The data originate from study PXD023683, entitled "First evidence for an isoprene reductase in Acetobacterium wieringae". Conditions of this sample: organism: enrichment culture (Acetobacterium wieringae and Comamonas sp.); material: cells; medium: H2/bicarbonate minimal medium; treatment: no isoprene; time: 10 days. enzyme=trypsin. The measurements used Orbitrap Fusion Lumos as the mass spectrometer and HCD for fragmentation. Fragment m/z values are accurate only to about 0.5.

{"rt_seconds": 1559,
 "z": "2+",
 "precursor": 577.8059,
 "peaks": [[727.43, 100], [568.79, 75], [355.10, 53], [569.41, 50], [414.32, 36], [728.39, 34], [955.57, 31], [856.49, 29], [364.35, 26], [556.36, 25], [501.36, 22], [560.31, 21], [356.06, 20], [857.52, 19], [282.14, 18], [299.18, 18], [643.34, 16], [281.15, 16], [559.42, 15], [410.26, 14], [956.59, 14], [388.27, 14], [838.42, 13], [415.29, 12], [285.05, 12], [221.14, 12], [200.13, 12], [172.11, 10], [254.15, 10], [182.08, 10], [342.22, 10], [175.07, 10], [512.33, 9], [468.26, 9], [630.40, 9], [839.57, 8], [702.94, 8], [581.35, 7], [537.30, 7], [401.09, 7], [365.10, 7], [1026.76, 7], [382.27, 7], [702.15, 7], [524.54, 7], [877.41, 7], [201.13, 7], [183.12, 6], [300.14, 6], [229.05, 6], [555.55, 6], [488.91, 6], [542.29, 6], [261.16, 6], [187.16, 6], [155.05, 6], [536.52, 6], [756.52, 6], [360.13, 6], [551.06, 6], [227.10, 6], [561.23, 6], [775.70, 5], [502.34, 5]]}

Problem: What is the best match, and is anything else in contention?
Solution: QAVEPESPGLK
Confidence: very strong

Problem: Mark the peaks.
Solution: 172.11: a2 | 182.08: b2-H2O | 200.13: b2 | 281.15: b3-H2O | 282.14: b3-NH3 | 299.18: b3 | 364.35: y7++ | 410.26: b4-H2O | 414.32: y4 | 415.29: y4 isotope | 501.36: y5 | 502.34: y5 isotope | 568.79: parent-H2O++ | 630.40: y6 | 727.43: y7 | 728.39: y7 isotope | 838.42: b8 | 839.57: b8 isotope | 856.49: y8 | 857.52: y8 isotope | 877.41: b9-H2O | 955.57: y9 | 956.59: y9 isotope